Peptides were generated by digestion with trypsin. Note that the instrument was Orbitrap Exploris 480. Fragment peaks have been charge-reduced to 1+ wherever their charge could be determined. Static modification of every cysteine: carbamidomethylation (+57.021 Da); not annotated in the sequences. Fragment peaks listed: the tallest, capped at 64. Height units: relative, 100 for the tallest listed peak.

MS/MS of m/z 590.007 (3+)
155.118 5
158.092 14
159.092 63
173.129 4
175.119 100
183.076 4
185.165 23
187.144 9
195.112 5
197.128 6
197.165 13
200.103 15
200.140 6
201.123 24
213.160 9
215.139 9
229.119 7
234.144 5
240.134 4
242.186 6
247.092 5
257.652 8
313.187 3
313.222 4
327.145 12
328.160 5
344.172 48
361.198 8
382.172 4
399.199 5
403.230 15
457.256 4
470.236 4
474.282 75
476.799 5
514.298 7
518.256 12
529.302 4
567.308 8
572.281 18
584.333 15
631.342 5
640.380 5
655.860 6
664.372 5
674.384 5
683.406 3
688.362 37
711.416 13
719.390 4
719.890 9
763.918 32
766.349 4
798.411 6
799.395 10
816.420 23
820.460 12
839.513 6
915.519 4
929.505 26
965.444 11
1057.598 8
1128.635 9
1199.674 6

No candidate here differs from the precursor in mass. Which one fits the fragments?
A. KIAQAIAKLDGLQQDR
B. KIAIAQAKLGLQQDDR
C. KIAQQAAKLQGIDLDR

Choice C (KIAQQAAKLQGIDLDR). For the b and y ions, the match counts are 6 for A, 5 for B and 20 for C.

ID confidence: 99%
Fragment assignments: y1-NH3 = 158.09, y1 = 175.12, int(AQ) = 200.10, int(AK) = 200.14, int(ID-CO) = 201.12, int(ID) = 229.12, b2 = 242.19, int(IAQ) = 313.19, b3 = 313.22, int(AQQ) = 328.16, int(AQQA) = 399.20, y3 = 403.23, b9++ = 476.80, y4 = 518.26, y9++ = 529.30, precursor-NH3+++ = 584.33, y5 = 631.34, b6 = 640.38, y12-NH3++ = 655.86, y12++ = 664.37, b13-H2O++ = 674.38, y6 = 688.36, b7 = 711.42, y13-H2O++ = 719.39, y13-NH3++ = 719.89, y14++ = 763.92, y7-H2O = 798.41, y7-NH3 = 799.40, y7 = 816.42, y15++ = 820.46, b8 = 839.51, y8 = 929.51, y9 = 1057.60, y10 = 1128.64, y11 = 1199.67